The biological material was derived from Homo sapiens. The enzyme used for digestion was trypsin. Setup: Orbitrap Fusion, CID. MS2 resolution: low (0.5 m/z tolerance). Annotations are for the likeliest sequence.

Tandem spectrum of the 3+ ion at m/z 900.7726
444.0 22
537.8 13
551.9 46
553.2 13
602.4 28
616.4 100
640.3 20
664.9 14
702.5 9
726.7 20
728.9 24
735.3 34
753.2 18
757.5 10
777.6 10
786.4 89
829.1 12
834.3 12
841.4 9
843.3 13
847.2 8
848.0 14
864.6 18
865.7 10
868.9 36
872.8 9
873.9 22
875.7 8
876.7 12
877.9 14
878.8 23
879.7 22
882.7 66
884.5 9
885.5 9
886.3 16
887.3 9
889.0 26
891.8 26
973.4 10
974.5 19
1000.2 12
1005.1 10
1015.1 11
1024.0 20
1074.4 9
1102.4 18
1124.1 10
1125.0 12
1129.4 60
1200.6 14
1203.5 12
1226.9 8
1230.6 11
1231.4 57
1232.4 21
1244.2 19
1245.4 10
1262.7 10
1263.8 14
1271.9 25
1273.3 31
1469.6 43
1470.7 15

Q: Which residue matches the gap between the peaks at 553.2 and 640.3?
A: The gap equals 87.1 and corresponds to serine (S), which has a residue mass of 87.0.

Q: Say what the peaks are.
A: 616.4 (b7++), 786.4 (b10++), 1129.4 (y9+), 1231.4 (b7+), 551.9 (b6++), 1469.6 (y12+), 735.3 (y12++), 728.9 (b9++), 444.0 (b4++), 1232.4 (b7+ iso1), 640.3 (y5+), 974.5 (b13++), 753.2 (y6+), 864.6 (y14++), 1470.7 (y12+ iso1), 1263.8 (b18++), 1200.6 (y18++), 664.9 (b8++), 843.3 (b11++), 553.2 (y4+), 973.4 (b5+), 777.6 (b10-H2O++), 757.5 (b3+)

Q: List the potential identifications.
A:
#1 (tmt)-AK(tmt)VESEEPQDNDFLSC(cam)MSR (very high)

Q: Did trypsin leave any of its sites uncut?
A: After K2; 1 in total.

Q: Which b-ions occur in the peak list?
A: b3, b4, b5, b6, b7, b8, b9, b10, b11, b13 and b18.